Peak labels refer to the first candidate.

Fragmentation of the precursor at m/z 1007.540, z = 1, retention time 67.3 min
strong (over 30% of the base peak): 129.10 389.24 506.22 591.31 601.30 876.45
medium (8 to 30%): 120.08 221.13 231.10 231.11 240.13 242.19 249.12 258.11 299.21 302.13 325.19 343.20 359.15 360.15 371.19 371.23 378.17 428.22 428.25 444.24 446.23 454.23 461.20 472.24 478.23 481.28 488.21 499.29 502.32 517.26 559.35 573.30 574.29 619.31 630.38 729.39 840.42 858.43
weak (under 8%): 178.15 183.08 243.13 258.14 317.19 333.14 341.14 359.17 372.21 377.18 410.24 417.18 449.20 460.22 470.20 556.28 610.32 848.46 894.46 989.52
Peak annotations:
- y(3), 389.24
- b(8), 876.45
- a(6), 591.31
- b(5), 506.22
- b(6)-H2O, 601.30
- b(5)-H2O, 488.21
- b(8)-H2O, 858.43
- a(5), 478.23
- imm(F), 120.08
- GLKE internal, 428.25
- b(2), 249.12
- EAG internal, 258.11
- a(2), 221.13
- b(6), 619.31
- b(3), 378.17
- y(3)-H2O, 371.23
- y(5), 559.35
- y(6), 630.38
- b(7)-H2O, 729.39
- TEA internal, 302.13
- TEAG internal, 359.15
- EAGL internal, 371.19
- y(4), 502.32
- GLK internal, 299.21
- b(4), 449.20
- y(2)-H2O, 243.13
- p-H2O, 989.52
Likeliest peptide: FTEAGLKEL
Chance of being right: 0.99
Competing matches: -
Calculated monoisotopic mass: 1006.5335 Da | Bond coverage: 6 of 8 | Organism: Homo sapiens | Precursor neutral mass: 1006.533 Da | Order not shown by the fragments: F1-T2, K7-E8

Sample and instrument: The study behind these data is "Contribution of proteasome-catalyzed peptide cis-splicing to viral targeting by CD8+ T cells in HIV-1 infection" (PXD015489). The sample analysed here came from Homo sapiens. Cells lysed, HLA-I complexes immunoprecipitated with W6/32, peptides acid-eluted, RP-HPLC fractionated (odd/even pools without beta2-microglobulin), label-free LC-MS/MS on Orbitrap Fusion Lumos with de novo sequencing. The sample: strain: CD4.221 HLA-C*03:03 transfectant; material: B cell line cells; treatment: HIV-1 NL4-3 infection; extract: HLA class I-bound peptides (W6/32 immunoprecipitation). The samples were not digested with a protease. Which instrument? Orbitrap Fusion Lumos.